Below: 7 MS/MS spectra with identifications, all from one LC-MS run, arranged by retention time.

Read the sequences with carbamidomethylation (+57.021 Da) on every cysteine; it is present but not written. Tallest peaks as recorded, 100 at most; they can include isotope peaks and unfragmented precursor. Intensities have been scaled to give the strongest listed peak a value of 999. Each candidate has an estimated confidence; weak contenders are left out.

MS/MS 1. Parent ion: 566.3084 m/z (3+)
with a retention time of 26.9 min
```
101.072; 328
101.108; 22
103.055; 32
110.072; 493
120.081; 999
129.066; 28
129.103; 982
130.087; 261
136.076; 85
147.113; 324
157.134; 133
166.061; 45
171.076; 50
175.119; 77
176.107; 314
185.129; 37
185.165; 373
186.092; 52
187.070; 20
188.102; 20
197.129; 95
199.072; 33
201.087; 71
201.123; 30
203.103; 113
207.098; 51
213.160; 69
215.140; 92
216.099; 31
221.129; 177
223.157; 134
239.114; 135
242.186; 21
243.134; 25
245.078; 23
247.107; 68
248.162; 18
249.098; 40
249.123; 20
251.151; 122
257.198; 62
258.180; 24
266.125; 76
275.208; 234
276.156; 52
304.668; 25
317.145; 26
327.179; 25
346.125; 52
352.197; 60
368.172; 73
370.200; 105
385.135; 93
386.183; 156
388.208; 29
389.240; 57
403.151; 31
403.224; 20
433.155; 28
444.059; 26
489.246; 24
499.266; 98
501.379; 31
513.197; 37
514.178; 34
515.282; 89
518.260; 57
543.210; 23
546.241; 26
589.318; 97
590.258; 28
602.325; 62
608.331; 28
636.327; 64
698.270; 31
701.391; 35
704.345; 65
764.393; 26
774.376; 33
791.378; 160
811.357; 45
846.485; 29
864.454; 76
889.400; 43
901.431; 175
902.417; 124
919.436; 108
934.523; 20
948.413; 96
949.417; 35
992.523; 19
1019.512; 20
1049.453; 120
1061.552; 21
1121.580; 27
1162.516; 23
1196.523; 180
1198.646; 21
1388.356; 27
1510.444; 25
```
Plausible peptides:
1. FTHIHQSTEDLIKK 99%
Error: +5.3 ppm | Share of listed intensity explained: 51% | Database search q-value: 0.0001 | Protein match: 4-hydroxybutyryl-CoA dehydratase/vinylacetyl-CoA-Delta-isomerase (HMPREF9195_01869, A0AA87NQI7)
Identified fragments: y1 +K 147.113 | y2 +K 275.208 | y4 +LI 501.379 | y7 +TED 846.485 | y10 +HQS 1198.646 | b2 +FT 249.123 | b3 +H 386.183 | b4 +I 499.266 | b5 +H 636.327 | b6 +Q 764.393 | b10 1196.523 | y1-H2O 129.103 | y1-NH3 130.087 | y2-H2O 257.198 | y2-NH3 258.180 | b3-H2O 368.172 | b10-NH3++ 590.258 | a2 221.129 | a5 608.331 | int. QST 317.145 | int. TED 346.125 | int. THI 352.197 | int. HIH 388.208 | int. STED 433.155 | imm Q 101.072 | imm K 101.108 | imm H 110.072 | imm F 120.081

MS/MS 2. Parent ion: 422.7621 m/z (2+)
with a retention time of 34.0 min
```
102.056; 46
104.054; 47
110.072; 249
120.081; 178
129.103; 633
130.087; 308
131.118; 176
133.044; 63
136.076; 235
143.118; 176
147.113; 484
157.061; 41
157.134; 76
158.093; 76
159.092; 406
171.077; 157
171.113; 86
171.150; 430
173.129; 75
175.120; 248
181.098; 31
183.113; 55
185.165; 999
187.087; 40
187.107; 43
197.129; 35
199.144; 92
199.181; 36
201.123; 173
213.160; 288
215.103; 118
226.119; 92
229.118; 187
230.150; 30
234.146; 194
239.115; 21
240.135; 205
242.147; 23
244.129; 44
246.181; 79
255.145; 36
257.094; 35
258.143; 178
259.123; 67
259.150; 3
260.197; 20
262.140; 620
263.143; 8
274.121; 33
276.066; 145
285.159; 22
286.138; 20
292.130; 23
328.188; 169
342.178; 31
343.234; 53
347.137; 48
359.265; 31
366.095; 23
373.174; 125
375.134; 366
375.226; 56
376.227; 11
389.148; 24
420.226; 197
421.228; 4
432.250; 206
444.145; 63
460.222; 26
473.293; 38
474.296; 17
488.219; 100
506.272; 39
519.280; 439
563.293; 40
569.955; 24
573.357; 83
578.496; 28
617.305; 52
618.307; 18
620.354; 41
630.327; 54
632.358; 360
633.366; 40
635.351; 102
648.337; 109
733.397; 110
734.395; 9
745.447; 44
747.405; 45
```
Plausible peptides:
1. VIISGIDK 99%
Error: +3.6 ppm | Share of listed intensity explained: 44% | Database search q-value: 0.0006 | Protein match: Large ribosomal subunit protein uL6 (rplF, A0AA87NUQ8)
Identified fragments: y1 +K 147.113 | y2 +D 262.140 | y3 +I 375.226 | y4 +G 432.250 | y5 +S 519.280 | y6 +I 632.358 | y7 +I 745.447 | b2 +VI 213.160 | y1-H2O 129.103 | y1-NH3 130.087 | y2-H2O 244.129 | a2 185.165 | int. ISG-H2O 240.135 | int. ISG 258.143 | int. GID 286.138 | int. SGID 373.174 | int. ISG iso1 259.150 | y2 iso1 263.143 | y3 iso1 376.227 | y6 iso1 633.366
Probably co-isolated: VVEVWSK [z=2] - b2 199.144 | y2 234.146 | b3 328.188 | y3 420.226 | y5 648.337 | y6 747.405

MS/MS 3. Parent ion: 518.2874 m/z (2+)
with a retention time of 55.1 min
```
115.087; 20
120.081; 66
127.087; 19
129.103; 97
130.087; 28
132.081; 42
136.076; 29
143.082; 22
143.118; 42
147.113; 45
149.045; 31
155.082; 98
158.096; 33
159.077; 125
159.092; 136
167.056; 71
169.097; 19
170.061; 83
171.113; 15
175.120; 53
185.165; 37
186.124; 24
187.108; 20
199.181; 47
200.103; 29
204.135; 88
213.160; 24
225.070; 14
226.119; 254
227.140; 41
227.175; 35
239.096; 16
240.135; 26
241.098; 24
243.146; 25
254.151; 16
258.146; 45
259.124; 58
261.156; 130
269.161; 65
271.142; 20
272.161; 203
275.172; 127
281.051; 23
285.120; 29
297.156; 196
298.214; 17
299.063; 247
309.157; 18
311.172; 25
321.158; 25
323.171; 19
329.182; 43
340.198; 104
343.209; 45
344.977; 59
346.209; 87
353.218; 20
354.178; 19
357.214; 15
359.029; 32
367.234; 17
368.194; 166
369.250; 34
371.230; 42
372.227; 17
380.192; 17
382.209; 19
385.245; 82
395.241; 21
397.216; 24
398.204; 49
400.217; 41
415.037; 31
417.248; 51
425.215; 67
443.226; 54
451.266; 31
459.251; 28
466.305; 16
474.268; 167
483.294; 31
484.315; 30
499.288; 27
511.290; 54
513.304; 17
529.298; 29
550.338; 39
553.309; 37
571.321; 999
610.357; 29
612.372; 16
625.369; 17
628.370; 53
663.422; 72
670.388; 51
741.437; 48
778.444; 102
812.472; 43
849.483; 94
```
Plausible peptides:
1. WADLVIYR 90%
Error: +5.1 ppm | Share of listed intensity explained: 9% | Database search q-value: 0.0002 | Protein match: Restriction endonuclease type IV Mrr domain-containing protein (HMPREF9195_00396, A0AA87TFM8)
Identified fragments: y1 +R 175.120 | y3 +IY 451.266 | y4 +V 550.338 | y5 +L 663.422 | y6 +D 778.444 | y7 +A 849.483 | y2-NH3 321.158 | imm Y 136.076 | imm W 159.092
Probably co-isolated: SALLVSGIAAVPGAAAGK [z=3] - y1 147.113 | b2 159.077 | y2 204.135 | b3 272.161 | y3 275.172 | y4 346.209 | b4 385.245 | y5 417.248 | y6 474.268 | b5 484.315 | y7 571.321 | b7 628.370 | y8 670.388

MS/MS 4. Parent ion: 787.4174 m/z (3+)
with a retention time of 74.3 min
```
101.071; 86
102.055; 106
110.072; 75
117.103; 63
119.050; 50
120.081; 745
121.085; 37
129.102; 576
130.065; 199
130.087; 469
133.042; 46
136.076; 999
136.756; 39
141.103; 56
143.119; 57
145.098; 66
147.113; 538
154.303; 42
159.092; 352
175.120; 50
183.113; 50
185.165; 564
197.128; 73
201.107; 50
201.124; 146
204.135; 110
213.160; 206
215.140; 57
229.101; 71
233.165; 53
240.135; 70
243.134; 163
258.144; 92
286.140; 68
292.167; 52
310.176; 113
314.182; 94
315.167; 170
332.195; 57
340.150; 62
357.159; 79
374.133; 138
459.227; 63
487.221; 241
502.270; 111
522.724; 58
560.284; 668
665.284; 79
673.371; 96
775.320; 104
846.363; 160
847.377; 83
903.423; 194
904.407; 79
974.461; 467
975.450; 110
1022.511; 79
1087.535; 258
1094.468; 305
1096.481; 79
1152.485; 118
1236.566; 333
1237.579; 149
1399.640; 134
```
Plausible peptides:
1. VLEIEKLEQQGAYWIPMQGK 90%
Error: +2.4 ppm | Share of listed intensity explained: 47% | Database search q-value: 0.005 | Protein match: Uncharacterized protein TP-0789 domain-containing protein (HMPREF9195_01203, A0AA87NMH0)
Identified fragments: y1 +K 147.113 | y2 +G 204.135 | y3 +Q 332.195 | y5 +PM 560.284 | y6 +I 673.371 | y8 +YW 1022.511 | b2 +VL 213.160 | y1-H2O 129.102 | y1-NH3 130.087 | y3-H2O 314.182 | y3-NH3 315.167 | a2 185.165 | int. PMQ 357.159 | imm Q 101.071 | imm E 102.055 | imm Y 136.076 | imm W 159.092

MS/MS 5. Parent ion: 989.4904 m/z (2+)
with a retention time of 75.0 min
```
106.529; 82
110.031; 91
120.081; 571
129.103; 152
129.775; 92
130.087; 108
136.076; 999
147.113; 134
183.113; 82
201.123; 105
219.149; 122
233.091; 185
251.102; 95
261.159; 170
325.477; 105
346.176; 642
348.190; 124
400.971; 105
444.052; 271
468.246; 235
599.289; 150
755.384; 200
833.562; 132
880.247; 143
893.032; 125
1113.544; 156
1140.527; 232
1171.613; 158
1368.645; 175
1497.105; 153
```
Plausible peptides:
1. YSLFVVEDAAQGVMSAYK 90%
Error: +5.5 ppm | Share of listed intensity explained: 72% | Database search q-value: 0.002 | Protein match: TDP-4-keto-6-deoxy-D-glucose transaminase (HMPREF9195_00279, A0AA87NRI5)
Identified fragments: y1 +K 147.113 | y4 +SAY 468.246 | y5 +M 599.289 | y7 +GV 755.384 | y11 1140.527 | y13 +VE 1368.645 | b2 +YS 251.102 | y1-H2O 129.103 | y1-NH3 130.087 | b2-H2O 233.091 | b3-H2O 346.176 | int. SL-H2O 183.113 | int. SL 201.123 | int. LF 261.159 | int. SLF 348.190 | imm F 120.081 | imm Y 136.076

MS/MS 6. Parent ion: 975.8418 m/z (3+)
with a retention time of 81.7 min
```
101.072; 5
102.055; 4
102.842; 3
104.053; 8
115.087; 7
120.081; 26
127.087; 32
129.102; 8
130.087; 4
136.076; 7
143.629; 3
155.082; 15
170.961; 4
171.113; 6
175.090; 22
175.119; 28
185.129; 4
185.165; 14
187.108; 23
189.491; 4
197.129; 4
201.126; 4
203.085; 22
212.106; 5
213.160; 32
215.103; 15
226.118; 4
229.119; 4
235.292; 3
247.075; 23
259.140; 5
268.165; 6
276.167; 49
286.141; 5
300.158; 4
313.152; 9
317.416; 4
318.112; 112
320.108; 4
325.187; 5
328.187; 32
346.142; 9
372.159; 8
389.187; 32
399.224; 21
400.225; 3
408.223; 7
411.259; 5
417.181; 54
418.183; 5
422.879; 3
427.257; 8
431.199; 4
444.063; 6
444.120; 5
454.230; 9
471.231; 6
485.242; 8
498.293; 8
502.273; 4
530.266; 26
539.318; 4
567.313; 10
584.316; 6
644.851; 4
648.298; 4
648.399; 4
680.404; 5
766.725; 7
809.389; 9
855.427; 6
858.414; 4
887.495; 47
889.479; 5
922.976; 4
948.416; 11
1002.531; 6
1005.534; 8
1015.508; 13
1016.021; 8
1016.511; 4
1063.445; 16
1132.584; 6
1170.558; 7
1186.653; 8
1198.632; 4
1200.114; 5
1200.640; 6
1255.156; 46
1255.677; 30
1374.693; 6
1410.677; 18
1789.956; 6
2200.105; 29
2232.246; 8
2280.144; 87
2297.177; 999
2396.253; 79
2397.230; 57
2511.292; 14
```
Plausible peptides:
1. AMDVLVPGLGEIIGGSEREDNLAALETR 90%
Error: +4.2 ppm | Share of listed intensity explained: 79% | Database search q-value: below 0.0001 | Protein match: Asparagine--tRNA ligase (asnS, A0AA87TEW4)
Identified fragments: y1 +R 175.119 | y2 +T 276.167 | y8 887.495 | y9 +D 1002.531 | y15++ 809.389 | y19++ 1015.508 | y21 +GL 2200.105 | y22 +P 2297.177 | y23 +V 2396.253 | y23++ 1198.632 | b2 +AM 203.085 | b3 +D 318.112 | b4 +V 417.181 | b5 +L 530.266 | y2-NH3 259.140 | y22-NH3 2280.144 | a2 175.090 | a4 389.187 | a5 502.273 | int. PG-CO 127.087 | int. PG 155.082 | int. GL 171.113 | int. LA 185.129 | int. VL-CO 185.165 | int. DV-CO 187.108 | int. VP 197.129 | int. VL 213.160 | int. DV 215.103 | int. MD 247.075 | int. PGL 268.165 | int. LGE 300.158 | int. PGLG 325.187 | int. DVL 328.187 | int. MDV 346.142 | int. DVLV 427.257 | int. PGLGE 454.230 | int. PGLGEI 567.313 | imm E 102.055 | imm M 104.053 | b4 iso1 418.183

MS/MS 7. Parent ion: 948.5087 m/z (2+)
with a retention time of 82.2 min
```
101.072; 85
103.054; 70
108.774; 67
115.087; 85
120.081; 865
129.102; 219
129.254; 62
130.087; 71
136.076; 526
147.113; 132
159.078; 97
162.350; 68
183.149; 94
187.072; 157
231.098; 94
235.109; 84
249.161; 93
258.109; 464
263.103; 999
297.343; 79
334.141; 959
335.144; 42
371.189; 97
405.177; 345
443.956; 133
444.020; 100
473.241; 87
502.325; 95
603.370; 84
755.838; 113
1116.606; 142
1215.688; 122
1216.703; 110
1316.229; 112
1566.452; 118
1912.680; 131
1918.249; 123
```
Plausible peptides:
1. FDAALYVDDLGLTEIIK 99%
Error: +5.3 ppm | Share of listed intensity explained: 75% | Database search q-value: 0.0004 | Protein match: Uncharacterized protein (HMPREF9195_00920, A0AA87NTH5)
Identified fragments: y1 +K 147.113 | y4 +EII 502.325 | y5 +T 603.370 | y10 1116.606 | y11 +V 1215.688 | b2 +FD 263.103 | b3 +A 334.141 | b4 +A 405.177 | y1-H2O 129.102 | y1-NH3 130.087 | a2 235.109 | int. DA-CO 159.078 | int. DA 187.072 | int. TE 231.098 | int. DAA 258.109 | imm F 120.081 | imm Y 136.076 | b3 iso1 335.144

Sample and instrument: Conditions of this sample: material: cell pellet. Proteolysis: trypsin. MS used: Q Exactive.